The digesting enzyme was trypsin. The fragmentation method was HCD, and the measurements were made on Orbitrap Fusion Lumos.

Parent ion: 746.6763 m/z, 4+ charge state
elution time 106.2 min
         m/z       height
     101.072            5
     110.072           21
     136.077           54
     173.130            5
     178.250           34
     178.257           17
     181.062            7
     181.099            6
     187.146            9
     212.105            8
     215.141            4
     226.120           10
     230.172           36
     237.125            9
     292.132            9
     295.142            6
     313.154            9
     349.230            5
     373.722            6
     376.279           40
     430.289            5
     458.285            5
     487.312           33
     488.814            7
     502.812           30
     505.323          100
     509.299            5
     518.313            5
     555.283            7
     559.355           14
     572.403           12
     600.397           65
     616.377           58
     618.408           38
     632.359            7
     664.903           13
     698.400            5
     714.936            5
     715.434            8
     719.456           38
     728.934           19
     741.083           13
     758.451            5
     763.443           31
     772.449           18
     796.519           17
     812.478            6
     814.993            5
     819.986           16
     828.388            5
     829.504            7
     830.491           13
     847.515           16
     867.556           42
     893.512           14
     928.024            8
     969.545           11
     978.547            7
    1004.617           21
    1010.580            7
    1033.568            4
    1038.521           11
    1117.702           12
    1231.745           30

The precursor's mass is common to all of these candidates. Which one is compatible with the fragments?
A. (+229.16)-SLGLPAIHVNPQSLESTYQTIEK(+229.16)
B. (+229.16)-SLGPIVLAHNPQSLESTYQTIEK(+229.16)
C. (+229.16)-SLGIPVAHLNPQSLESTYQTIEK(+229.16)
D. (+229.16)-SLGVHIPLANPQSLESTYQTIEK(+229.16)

Final answer: C, (+229.16)-SLGIPVAHLNPQSLESTYQTIEK(+229.16). The counts of b and y ions that match are 17 for A, 17 for B, 21 for C and 16 for D.

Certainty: 99%
Fragment assignments: 505.323 y2, 600.397 b4, 616.377 b10++, 136.077 immonium Y, 867.556 b7, 376.279 y1, 719.456 y4, 618.408 y3, 230.172 whole tag, 487.312 b3, 763.443 b13-H2O++, 1231.745 b10, 502.812 b8++, 1004.617 b8, 110.072 immonium H, 728.934 b12++, 772.449 b13++, 796.519 b6, 847.515 y5, 819.986 b14-H2O++, 893.512 b15++, 559.355 b9++, 830.491 y5-NH3, 664.903 b11++, 572.403 a4, 1117.702 b9, 226.120 internal-PQ, 187.146 internal-TI-CO, 313.154 internal-PQS, 292.132 internal-YQ, 928.024 b16-H2O++, 212.105 internal-NP, 978.547 b17-H2O++, 829.504 y5-H2O, 632.359 internal-PVAHLN, 555.283 internal-PQSLE, 1010.580 y6, 295.142 internal-PQS-H2O, 101.072 immonium Q, 430.289 b2, 518.313 internal-PVAHL, 215.141 internal-TI